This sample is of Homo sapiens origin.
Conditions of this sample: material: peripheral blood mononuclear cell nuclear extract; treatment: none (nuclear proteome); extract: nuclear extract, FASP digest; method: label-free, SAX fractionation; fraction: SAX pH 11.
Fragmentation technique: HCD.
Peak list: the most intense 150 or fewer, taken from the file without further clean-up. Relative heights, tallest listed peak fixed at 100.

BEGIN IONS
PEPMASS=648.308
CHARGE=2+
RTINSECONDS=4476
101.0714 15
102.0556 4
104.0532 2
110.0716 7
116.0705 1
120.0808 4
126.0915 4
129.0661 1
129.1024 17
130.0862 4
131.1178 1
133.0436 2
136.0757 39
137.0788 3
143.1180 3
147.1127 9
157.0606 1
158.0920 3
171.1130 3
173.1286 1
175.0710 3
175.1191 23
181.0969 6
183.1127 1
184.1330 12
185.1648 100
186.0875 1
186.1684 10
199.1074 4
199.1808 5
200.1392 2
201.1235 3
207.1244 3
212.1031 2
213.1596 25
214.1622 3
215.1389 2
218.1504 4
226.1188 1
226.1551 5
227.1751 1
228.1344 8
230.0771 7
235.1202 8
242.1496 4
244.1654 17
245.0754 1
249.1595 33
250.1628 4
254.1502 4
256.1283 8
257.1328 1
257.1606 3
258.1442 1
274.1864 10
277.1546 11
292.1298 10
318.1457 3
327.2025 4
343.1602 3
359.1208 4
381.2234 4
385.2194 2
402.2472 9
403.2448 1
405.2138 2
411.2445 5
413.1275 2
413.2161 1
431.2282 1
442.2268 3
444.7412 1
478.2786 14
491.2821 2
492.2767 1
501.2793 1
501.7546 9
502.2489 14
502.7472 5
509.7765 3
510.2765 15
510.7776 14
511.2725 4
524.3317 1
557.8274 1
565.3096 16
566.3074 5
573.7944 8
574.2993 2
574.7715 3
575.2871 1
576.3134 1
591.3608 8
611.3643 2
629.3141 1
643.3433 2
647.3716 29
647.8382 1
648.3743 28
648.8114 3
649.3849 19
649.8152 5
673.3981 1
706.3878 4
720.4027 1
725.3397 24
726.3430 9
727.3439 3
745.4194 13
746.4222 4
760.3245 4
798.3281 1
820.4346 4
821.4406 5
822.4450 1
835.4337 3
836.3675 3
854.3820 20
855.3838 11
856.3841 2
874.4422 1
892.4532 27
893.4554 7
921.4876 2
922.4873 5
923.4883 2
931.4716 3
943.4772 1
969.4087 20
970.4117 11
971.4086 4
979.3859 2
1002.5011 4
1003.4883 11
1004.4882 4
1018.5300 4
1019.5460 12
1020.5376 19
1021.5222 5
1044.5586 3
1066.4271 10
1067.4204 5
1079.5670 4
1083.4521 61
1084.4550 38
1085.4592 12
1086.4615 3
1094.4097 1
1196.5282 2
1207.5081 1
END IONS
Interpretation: VINDEC(cam)YQVR (high)
Elemental formula: C54H86N16O19S; Calculated monoisotopic mass: 1294.5976 Da; Matched intensity: 48%; Bond coverage: 9 of 9; Precursor neutral mass: 1294.601 Da; Order not fixed by the main ion series: none
Peak labels: 101.0714 is Imm-Q, 102.0556 is Imm-E, 133.0436 is Imm-C(cam), 136.0757 is Imm-Y, 137.0788 is Imm-Y isotope, 158.0920 is y1-NH3+, 175.1191 is y1+, 185.1648 is a2+, 186.1684 is a2+ isotope, 200.1392 is int(IN-CO), 213.1596 is b2+, 214.1622 is b2+ isotope, 228.1344 is int(IN), 230.0771 is int(ND), 245.0754 is int(DE), 257.1606 is y2-NH3+, 274.1864 is y2+, 292.1298 is int(YQ), 327.2025 is b3+, 343.1602 is int(IND), 359.1208 is int(NDE), 385.2194 is y3-NH3+, 402.2472 is y3+, 442.2268 is b4+, 565.3096 is y4+, 566.3074 is y4+ isotope, 725.3397 is y5+, 726.3430 is y5+ isotope, 727.3439 is y5+ 2nd isotope, 836.3675 is y6-H2O+, 854.3820 is y6+, 855.3838 is y6+ isotope, 856.3841 is y6+ 2nd isotope, 969.4087 is y7+, 970.4117 is y7+ isotope, 971.4086 is y7+ 2nd isotope, 1066.4271 is y8-NH3+, 1083.4521 is y8+, 1084.4550 is y8+ isotope, 1085.4592 is y8+ 2nd isotope, 1086.4615 is y8+ 3rd isotope, 1196.5282 is y9+